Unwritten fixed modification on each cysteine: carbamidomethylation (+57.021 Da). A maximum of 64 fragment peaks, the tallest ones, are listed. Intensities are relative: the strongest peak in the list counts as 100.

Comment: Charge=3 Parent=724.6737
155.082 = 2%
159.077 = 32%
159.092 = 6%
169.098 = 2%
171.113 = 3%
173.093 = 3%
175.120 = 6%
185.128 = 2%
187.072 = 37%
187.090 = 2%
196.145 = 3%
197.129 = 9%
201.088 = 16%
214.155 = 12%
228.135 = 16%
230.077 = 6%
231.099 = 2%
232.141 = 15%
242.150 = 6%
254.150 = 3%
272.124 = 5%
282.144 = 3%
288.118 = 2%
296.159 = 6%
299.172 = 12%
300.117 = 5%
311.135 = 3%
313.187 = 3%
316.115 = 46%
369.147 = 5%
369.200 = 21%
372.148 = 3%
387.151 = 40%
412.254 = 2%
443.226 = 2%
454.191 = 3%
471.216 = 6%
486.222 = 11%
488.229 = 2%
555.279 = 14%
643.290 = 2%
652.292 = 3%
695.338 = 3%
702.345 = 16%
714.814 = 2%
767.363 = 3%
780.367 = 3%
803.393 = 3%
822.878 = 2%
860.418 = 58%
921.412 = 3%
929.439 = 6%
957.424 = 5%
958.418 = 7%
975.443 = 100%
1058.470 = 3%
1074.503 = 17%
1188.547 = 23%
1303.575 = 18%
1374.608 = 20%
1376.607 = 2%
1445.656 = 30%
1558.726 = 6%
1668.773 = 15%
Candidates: {"DAEAVQIAADNVN[+0.9840]GTFWHGR": 0.99}
Modifications: deamidation on N13
Monoisotopic mass: 2171.0032 Da
Error: -1.8 ppm
Explained intensity: 90%
Observed mass: 2170.999 Da
Peak identities: 159.077: a2, 159.092: immonium W, 171.113: internal AV, 173.093: internal AE-CO, 175.120: y1, 185.128: internal IA, 187.072: b2, 201.088: internal AE, 214.155: internal QI-CO, 228.135: internal VQ, 230.077: internal DN, 232.141: y2, 242.150: internal QI, 272.124: internal AEA, 288.118: a3, 299.172: internal AVQ, 313.187: internal QIA, 316.115: b3, 369.147: b4-H2O, 369.200: y3, 372.148: internal AADN, 387.151: b4, 412.254: internal AVQI, 471.216: internal FWH, 486.222: b5, 488.229: y8++, 555.279: y4, 643.290: y11-H2O++, 652.292: y11++, 702.345: y5, 714.814: y13-NH3++, 803.393: y6, 860.418: y7, 957.424: y8-H2O, 958.418: y8-NH3, 975.443: y8, 1074.503: y9, 1188.547: y10, 1303.575: y11, 1374.608: y12, 1445.656: y13, 1558.726: y14, 1668.773: y15-H2O

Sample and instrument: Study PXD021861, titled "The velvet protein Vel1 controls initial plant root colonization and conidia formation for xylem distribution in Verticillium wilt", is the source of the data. The sample analysed here came from Verticillium dahliae JR2. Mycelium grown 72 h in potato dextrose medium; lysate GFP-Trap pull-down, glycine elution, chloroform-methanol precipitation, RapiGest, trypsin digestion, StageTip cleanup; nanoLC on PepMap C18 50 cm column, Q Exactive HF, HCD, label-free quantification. Experimental condition: strain: JR2; material: mycelium; medium: potato dextrose medium; time: 72 h growth; extract: GFP-Trap affinity pull-down. Proteolysis: trypsin. Analysis was carried out on Q Exactive HF. Fragment m/z values are singly charged equivalents where a charge could be assigned, and as recorded otherwise.